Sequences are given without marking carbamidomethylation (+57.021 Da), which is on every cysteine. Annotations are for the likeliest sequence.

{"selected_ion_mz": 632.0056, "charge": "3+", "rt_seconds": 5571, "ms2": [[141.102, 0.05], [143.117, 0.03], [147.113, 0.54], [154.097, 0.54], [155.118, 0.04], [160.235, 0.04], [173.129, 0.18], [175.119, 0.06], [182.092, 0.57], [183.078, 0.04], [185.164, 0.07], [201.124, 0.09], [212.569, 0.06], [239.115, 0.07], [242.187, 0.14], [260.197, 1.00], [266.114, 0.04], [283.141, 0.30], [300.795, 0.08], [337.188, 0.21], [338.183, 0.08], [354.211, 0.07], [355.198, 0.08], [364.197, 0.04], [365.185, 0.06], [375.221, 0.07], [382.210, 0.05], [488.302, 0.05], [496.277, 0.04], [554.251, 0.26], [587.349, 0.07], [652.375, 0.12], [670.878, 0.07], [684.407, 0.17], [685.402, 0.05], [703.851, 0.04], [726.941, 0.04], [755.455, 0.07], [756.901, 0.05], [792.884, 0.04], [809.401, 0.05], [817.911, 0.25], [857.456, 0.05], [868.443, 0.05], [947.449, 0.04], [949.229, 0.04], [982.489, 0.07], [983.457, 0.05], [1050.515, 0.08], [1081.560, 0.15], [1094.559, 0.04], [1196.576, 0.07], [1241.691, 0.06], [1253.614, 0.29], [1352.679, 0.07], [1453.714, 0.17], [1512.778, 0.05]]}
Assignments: 147.113 is y1, 182.092 is b2-H2O, 183.078 is b2-NH3, 242.187 is y2-H2O, 260.197 is y2, 266.114 is b3-NH3, 283.141 is b3, 354.211 is a4, 364.197 is b4-H2O, 365.185 is b4-NH3, 375.221 is y3, 382.210 is b4, 488.302 is y4, 496.277 is int PGLLD, 554.251 is b6, 670.878 is y12++, 703.851 is b14++, 755.455 is y7, 756.901 is y14++, 809.401 is b16-NH3++, 817.911 is b16++, 983.457 is b10, 1241.691 is y11, 1512.778 is y14
Candidates, best first:
1. QAT[Dehydrated]VGDVNTDRPGLLDLK (0.90)
PTMs: dehydration on T3; Molecular formula: C81H136N24O28; Calculated monoisotopic mass: 1892.9956 Da; Precursor error: -0.3 ppm; Share of listed intensity explained: 55%; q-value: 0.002; Order not shown by the fragments: Q1-T3, G5-D6, N8-D10, P12-L14

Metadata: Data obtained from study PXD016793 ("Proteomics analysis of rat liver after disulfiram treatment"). The sample was obtained from Rattus norvegicus. The sample: strain: Sprague-Dawley; material: liver; treatment: none (standard diet alone); dose: 0 mg/kg body weight; medium: standard diet; time: 12 weeks. Digest: trypsin. Run on Q Exactive, fragmented with HCD.